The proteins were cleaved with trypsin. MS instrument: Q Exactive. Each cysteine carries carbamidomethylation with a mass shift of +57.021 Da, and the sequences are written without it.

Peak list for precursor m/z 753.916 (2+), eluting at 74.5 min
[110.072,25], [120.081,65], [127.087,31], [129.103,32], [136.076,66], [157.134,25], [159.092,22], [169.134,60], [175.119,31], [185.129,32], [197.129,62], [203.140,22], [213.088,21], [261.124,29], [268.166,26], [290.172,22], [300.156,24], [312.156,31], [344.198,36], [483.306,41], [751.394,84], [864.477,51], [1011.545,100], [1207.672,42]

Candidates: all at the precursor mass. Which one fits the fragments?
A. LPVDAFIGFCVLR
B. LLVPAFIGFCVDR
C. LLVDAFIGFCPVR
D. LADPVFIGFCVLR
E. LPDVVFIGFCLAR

Answer: D
Compare the matched b and y ions: 4 for A, 1 for B, 1 for C, 7 for D and 1 for E.

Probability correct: 0.99
Matched peaks:
imm(F) 120.081
a2 157.134
int PV-CO 169.134
y1 175.119
b2 185.129
int PV 197.129
int DP 213.088
b3 300.156
int DPV 312.156
int PVF 344.198
y6 751.394
y7 864.477
y8 1011.545
y10 1207.672